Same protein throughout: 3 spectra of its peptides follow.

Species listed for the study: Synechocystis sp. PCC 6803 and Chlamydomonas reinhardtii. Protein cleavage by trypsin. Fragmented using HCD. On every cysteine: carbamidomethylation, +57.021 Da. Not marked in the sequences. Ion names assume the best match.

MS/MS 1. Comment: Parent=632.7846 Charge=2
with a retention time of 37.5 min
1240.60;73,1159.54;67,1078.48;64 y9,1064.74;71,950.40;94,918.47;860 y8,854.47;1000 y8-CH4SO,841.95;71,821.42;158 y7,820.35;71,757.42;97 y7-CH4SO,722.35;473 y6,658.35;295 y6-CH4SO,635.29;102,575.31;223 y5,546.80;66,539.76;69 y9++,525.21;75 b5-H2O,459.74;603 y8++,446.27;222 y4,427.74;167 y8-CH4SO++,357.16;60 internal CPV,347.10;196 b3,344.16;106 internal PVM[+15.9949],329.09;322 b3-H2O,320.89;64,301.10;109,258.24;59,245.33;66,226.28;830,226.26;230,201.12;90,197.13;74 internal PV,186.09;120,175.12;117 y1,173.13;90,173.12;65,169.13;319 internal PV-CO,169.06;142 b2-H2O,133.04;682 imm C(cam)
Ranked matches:
  EGCPVM[+15.9949]ESAIR	99%

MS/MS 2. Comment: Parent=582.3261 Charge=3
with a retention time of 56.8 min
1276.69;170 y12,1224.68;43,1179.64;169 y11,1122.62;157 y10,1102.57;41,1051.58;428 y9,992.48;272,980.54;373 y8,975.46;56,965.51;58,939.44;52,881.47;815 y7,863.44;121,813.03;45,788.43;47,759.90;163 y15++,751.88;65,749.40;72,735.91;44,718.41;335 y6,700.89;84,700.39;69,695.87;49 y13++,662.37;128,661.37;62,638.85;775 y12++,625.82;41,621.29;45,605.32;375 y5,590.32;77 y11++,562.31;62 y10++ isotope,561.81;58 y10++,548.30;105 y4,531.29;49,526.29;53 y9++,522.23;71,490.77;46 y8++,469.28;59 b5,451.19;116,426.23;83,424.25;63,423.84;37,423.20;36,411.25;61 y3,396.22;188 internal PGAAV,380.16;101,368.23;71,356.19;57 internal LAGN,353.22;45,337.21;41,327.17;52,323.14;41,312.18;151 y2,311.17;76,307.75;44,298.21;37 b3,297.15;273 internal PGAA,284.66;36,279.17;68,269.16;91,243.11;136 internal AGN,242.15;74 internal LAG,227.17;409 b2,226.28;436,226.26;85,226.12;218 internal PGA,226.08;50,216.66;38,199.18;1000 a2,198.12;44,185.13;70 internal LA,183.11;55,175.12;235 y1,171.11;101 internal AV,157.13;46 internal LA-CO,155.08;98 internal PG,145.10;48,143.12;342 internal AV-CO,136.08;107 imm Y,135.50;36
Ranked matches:
  LLAGNPGAAVYLGHVHR	99%

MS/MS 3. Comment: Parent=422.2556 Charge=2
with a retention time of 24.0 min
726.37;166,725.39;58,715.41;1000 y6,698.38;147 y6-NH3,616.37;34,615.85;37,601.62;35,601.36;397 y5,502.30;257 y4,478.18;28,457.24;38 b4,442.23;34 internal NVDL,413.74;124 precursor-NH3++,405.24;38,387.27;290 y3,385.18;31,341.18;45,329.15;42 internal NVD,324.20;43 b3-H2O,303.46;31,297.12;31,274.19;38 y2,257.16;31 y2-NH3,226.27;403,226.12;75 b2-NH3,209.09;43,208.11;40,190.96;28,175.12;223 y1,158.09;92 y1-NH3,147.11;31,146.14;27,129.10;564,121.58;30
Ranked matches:
  KNVDLVR	99%

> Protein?
Uncharacterized protein (CHLRE_03g151650v5, A0A2K3DVQ6, Chlamydomonas reinhardtii).

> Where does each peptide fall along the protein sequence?
EGCPVMESAIR (97-107), KNVDLVR (164-170), LLAGNPGAAVYLGHVHR (220-236).

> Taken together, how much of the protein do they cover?
13% of the sequence (35 out of 278 residues).